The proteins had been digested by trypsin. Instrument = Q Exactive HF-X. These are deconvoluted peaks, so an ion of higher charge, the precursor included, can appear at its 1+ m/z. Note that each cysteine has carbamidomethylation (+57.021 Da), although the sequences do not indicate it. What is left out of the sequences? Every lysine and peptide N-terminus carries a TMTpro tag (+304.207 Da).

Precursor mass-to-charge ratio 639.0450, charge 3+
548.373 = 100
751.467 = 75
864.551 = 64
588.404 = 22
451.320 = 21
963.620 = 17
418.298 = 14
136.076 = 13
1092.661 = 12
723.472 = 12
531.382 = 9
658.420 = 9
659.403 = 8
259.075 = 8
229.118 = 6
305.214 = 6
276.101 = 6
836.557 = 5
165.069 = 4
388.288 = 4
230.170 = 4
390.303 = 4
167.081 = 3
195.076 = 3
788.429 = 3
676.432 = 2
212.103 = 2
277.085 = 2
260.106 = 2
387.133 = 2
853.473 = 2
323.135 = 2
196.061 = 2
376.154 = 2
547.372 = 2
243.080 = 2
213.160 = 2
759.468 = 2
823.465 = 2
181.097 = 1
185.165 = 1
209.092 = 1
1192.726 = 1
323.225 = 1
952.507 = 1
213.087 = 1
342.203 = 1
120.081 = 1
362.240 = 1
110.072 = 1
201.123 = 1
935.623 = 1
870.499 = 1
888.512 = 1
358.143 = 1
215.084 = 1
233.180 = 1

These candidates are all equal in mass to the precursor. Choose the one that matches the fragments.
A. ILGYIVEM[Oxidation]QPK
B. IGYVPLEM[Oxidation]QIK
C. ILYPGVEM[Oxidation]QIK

The answer is ILGYIVEM[Oxidation]QPK, option A. b and y ions that find a matching peak: 12 for A, 2 for B and 3 for C.

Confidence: 99%
Peaks accounted for:
- 136.076: Imm-Y
- 185.165: int. IV-28
- 201.123: int. VE-28
- 213.160: int. IV
- 229.118: int. VE
- 259.075: int. EM[Oxidation]-18
- 276.101: int. M[Oxidation]Q
- 277.085: int. EM[Oxidation]
- 305.214: tag ion
- 342.203: int. IVE
- 358.143: int. VEM[Oxidation]-18
- 376.154: int. VEM[Oxidation]
- 390.303: a(1)
- 418.298: b(1)
- 451.320: y(1)
- 531.382: b(2)
- 548.373: y(2)
- 588.404: b(3)
- 658.420: y(3)-18
- 659.403: y(3)-17
- 676.432: y(3)
- 723.472: a(4)
- 751.467: b(4)
- 759.468: y(4)-64
- 823.465: y(4)
- 836.557: a(5)
- 864.551: b(5)
- 888.512: y(5)-64
- 935.623: a(6)
- 952.507: y(5)
- 963.620: b(6)
- 1092.661: b(7)